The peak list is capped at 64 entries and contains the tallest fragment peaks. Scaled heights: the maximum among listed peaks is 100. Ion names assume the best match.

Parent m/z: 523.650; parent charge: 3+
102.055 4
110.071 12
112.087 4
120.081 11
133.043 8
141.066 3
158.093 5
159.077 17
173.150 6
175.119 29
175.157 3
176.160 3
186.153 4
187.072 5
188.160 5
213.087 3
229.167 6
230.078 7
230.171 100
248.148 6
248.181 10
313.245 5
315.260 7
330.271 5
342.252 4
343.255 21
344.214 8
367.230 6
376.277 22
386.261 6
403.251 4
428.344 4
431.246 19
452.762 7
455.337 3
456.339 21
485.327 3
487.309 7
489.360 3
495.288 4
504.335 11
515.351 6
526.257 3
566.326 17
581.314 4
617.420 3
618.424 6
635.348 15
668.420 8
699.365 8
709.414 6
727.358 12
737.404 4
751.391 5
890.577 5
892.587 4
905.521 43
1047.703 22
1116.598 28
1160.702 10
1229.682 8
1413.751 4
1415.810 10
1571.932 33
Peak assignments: 230.17 -> whole tag, 376.28 -> y1, 566.33 -> b3, 110.07 -> imm. H, 504.34 -> y2, 133.04 -> imm. C(cam), 487.31 -> y2-NH3, 367.23 -> b1, 248.15 -> b2²⁺, 495.29 -> b2, 617.42 -> y3
Best candidate: (tmt)-HQAC(cam)LLLQK(tmt) [90%]
Share of listed intensity explained: 29%
Bond coverage: 6 of 8
Protein: Myb-binding protein 1A (MYBBP1A, Q9BQG0)
Residues: 1028-1036
Taxon: Homo sapiens
Observed mass: 1567.928 Da

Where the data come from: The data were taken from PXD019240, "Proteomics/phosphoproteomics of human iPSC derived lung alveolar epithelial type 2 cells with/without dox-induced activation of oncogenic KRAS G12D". Sample organism: Homo sapiens. Recorded for this sample: strain: iPSC line with NKX2-1 GFP and SFTPC tdTomato reporters; material: iPSC-derived alveolar epithelial type 2 cells; genotype: doxycycline-inducible KRAS G12D in AAVS1; extract: whole proteome; tmt mix: doxycycline vs vehicle. Proteins were subjected to digestion with trypsin. Instrument for these spectra: Q Exactive HF-X. The software merged each recognised isotope cluster into one peak at charge 1.